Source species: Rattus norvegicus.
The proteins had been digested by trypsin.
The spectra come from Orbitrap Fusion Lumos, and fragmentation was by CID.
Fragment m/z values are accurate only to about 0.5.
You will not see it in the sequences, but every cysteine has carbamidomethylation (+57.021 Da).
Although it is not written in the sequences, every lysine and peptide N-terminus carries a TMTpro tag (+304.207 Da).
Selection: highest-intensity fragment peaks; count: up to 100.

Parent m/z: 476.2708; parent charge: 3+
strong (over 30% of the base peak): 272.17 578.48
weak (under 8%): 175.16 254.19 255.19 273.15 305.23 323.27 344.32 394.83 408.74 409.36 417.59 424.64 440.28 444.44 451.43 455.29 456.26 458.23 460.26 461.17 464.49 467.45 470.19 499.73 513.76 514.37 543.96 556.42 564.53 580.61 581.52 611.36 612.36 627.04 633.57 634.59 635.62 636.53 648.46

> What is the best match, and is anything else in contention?
#1 RPEEPLEPR: secure, 99%

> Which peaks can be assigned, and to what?
y1: 175.16
y2: 272.17
b4^2+: 408.74
b6^2+: 513.76
b7^2+: 578.48
y5: 611.36
y5 isotope: 612.36

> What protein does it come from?
RUN and FYVE domain containing 3 (Rufy3, A0A8I6ARF6), residues 25 to 33.

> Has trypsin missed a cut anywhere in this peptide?
Zero missed sites.

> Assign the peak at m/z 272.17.
The signal at m/z 272.17 is annotated y2: the last 2 residues (PR), charge 1+.

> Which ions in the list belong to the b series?
b4, b6 and b7.